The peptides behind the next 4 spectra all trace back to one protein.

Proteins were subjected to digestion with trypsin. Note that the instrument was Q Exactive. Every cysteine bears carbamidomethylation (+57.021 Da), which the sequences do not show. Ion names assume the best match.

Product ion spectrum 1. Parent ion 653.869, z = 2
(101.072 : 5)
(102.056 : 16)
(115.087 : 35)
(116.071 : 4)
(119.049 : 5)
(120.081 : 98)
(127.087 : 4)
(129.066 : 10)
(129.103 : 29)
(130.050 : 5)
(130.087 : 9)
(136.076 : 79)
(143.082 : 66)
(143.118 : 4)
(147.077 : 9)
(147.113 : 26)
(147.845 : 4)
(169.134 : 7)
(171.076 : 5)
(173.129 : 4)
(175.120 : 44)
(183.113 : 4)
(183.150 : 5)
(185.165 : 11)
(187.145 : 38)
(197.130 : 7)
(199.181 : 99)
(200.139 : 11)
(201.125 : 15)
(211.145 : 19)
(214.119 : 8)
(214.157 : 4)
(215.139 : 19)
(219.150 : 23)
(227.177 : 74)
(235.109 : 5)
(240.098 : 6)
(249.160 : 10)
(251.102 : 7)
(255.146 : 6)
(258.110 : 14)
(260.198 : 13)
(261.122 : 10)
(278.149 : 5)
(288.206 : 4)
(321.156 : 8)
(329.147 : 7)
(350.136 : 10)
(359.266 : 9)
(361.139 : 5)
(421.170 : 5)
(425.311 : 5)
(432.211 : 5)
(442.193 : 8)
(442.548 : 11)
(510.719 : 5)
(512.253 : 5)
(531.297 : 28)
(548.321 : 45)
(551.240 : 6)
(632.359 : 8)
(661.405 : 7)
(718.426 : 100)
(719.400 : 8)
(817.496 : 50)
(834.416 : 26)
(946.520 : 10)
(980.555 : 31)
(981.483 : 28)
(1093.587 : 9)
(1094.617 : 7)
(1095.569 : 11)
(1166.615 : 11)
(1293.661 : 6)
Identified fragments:
m/z 147.113: y1 +K
m/z 260.198: y2 +L
m/z 359.266: y3 +V
m/z 632.359: y6 +TGD
m/z 719.400: y7 +S
m/z 834.416: y8 +D
m/z 981.483: y9 +F
m/z 227.177: b2 +LL
m/z 129.103: y1-H2O
m/z 130.087: y1-NH3
m/z 199.181: a2
m/z 350.136: internal FDS
m/z 361.139: internal DSTG
m/z 120.081: imm. F
Best hit: LLVFDSTGDVLK, probability 99%
Probable co-eluting peptide: AAADYVGLPLYR (2+), giving b2 143.082, y1 175.120, b3 214.119, b4 329.147, y4 548.321, y5 661.405, y6 718.426, y7 817.496, y8 980.555

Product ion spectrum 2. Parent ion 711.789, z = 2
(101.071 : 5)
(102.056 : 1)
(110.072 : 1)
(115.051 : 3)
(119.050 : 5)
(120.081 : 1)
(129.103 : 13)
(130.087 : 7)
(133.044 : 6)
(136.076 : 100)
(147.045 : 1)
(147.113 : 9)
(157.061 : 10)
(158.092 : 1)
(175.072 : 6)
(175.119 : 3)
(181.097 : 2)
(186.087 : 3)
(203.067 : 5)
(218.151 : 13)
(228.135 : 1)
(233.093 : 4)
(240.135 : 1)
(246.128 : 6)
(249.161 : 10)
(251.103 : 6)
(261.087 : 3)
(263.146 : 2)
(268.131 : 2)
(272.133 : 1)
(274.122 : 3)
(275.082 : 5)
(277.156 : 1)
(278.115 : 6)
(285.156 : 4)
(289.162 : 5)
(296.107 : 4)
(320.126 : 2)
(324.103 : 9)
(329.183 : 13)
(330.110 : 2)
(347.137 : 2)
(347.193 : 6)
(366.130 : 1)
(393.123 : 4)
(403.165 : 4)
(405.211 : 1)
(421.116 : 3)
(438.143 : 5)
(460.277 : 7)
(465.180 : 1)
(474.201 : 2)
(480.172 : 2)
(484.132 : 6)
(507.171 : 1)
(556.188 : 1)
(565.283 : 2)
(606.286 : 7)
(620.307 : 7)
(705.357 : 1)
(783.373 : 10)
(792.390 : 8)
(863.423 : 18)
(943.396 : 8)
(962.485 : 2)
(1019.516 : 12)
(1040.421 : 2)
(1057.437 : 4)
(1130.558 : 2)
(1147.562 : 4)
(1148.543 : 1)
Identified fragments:
m/z 147.113: y1 +K
m/z 218.151: y2 +A
m/z 347.193: y3 +E
m/z 460.277: y4 +I
m/z 620.307: y5 +C
m/z 783.373: y6 +Y
m/z 943.396: y7 +C
m/z 1057.437: y8 +N
m/z 203.067: b2 +SD
m/z 366.130: b3 +Y
m/z 480.172: b4 +N
m/z 129.103: y1-H2O
m/z 130.087: y1-NH3
m/z 329.183: y3-H2O
m/z 1040.421: y8-NH3
m/z 175.072: a2
m/z 246.128: internal CI-CO
m/z 274.122: internal CI
m/z 275.082: internal NC
m/z 278.115: internal YN
m/z 296.107: internal CY-CO
m/z 324.103: internal CY
m/z 403.165: internal CIE
m/z 438.143: internal YNC
m/z 474.201: internal CIEA
m/z 484.132: internal CYC
m/z 102.056: imm. E
m/z 133.044: imm. C(cam)
m/z 136.076: imm. Y
Best hit: SDYNCYCIEAK, probability 99%
Probable co-eluting peptide: YLQGVASVSTENR (2+), giving y1 175.119, b2 277.156, y2 289.162, b3 405.211, y5 606.286, y6 705.357, y7 792.390, y8 863.423, y9 962.485, y10 1019.516

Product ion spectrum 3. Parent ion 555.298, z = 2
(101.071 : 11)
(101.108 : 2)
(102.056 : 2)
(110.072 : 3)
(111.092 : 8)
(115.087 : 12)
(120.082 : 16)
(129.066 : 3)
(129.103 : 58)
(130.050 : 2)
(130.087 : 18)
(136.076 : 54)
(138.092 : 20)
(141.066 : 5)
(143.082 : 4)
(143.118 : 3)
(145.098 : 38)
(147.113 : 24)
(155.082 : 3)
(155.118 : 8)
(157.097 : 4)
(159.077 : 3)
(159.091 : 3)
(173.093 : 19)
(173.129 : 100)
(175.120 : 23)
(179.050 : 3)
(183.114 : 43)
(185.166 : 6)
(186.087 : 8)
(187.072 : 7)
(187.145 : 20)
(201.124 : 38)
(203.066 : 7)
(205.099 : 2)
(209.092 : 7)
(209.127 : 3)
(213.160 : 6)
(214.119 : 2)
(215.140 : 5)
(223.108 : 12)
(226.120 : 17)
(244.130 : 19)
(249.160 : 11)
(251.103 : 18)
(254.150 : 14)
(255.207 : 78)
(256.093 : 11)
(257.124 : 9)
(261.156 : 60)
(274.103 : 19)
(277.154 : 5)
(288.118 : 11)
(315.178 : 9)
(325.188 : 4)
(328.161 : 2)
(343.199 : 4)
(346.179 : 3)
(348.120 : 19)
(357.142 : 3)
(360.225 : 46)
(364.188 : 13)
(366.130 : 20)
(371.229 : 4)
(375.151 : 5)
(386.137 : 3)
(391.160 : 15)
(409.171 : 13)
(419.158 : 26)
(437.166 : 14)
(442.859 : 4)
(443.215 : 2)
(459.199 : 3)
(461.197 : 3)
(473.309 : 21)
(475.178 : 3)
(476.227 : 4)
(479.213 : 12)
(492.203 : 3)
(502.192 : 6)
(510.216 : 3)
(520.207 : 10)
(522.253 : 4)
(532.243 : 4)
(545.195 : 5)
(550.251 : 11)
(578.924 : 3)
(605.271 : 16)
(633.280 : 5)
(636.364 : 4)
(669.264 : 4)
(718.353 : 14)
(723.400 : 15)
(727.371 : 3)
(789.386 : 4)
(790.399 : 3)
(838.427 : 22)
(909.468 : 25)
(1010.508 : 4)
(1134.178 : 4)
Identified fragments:
m/z 147.113: y1 +K
m/z 261.156: y2 +N
m/z 360.225: y3 +V
m/z 473.309: y4 +I
m/z 636.364: y5 +Y
m/z 723.400: y6 +S
m/z 838.427: y7 +D
m/z 909.468: y8 +A
m/z 1010.508: y9 +T
m/z 201.124: b2 +VT
m/z 129.103: y1-H2O
m/z 130.087: y1-NH3
m/z 244.130: y2-NH3
m/z 343.199: y3-NH3
m/z 183.114: b2-H2O
m/z 254.150: b3-H2O
m/z 173.129: a2
m/z 256.093: internal ADS-H2O
m/z 274.103: internal ADS
m/z 288.118: internal TAD
m/z 348.120: internal DSY-H2O
m/z 364.188: internal SYI
m/z 366.130: internal DSY
m/z 375.151: internal TADS
m/z 437.166: internal ADSY
m/z 479.213: internal DSYI
m/z 101.108: imm. K
m/z 136.076: imm. Y
Best hit: VTADSYIVNK, probability 99%

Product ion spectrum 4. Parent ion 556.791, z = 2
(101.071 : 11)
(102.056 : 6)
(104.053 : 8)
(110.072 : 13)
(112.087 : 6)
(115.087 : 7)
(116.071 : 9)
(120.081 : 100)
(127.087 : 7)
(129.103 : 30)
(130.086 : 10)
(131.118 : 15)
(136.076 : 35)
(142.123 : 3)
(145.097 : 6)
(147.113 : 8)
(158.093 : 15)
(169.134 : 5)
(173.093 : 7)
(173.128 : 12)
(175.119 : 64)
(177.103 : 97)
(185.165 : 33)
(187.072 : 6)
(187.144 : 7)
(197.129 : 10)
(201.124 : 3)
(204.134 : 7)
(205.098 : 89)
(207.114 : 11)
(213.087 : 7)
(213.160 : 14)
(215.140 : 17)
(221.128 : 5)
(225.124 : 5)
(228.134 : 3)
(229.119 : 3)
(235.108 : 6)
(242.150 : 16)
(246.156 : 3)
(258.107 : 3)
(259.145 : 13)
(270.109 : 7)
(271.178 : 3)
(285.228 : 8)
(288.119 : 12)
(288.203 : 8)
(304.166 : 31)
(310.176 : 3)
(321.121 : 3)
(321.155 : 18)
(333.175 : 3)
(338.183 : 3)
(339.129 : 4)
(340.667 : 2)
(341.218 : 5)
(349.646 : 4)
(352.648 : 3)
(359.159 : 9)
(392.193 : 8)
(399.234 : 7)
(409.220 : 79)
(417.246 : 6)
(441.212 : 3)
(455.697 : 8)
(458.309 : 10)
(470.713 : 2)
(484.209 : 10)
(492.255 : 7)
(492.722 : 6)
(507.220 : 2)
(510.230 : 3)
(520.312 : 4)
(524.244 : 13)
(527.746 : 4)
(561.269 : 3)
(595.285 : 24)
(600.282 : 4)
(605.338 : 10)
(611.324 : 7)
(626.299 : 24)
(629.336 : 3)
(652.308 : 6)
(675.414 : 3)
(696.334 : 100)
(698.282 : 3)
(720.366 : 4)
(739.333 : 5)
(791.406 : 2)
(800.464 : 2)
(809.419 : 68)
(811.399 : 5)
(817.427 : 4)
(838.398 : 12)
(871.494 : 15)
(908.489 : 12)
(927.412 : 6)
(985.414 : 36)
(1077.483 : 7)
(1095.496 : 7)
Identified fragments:
m/z 175.119: y1 +R
m/z 338.183: y2 +Y
m/z 409.220: y3 +A
m/z 524.244: y4 +D
m/z 595.285: y5 +A
m/z 696.334: y6 +T
m/z 809.419: y7 +I
m/z 908.489: y8 +V
m/z 205.098: b2 +GF
m/z 304.166: b3 +V
m/z 417.246: b4 +I
m/z 158.093: y1-NH3
m/z 321.155: y2-NH3
m/z 392.193: y3-NH3
m/z 507.220: y4-NH3
m/z 791.406: y7-H2O
m/z 177.103: a2
m/z 145.097: internal TA-CO
m/z 173.093: internal TA
m/z 185.165: internal VI-CO
m/z 187.072: internal AD
m/z 187.144: internal IT-CO
m/z 197.129: internal IT-H2O
m/z 207.114: internal AY-CO
m/z 213.160: internal VI
m/z 215.140: internal IT
m/z 235.108: internal AY
m/z 258.107: internal ADA
m/z 270.109: internal TAD-H2O
m/z 288.119: internal TAD
m/z 359.159: internal TADA
m/z 112.087: imm. R-NH3
m/z 120.081: imm. F
m/z 136.076: imm. Y
Best hit: GFVITADAYR, probability 99%

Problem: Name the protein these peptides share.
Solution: Phosphoenolpyruvate synthase (HMPREF9195_01206, A0AA87NR05, Treponema medium).

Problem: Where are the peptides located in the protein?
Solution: GFVITADAYR (37-46), VTADSYIVNK (219-228), SDYNCYCIEAK (558-568), LLVFDSTGDVLK (714-725).

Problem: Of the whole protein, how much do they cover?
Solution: The protein has 845 residues and they cover 43 of them (5%).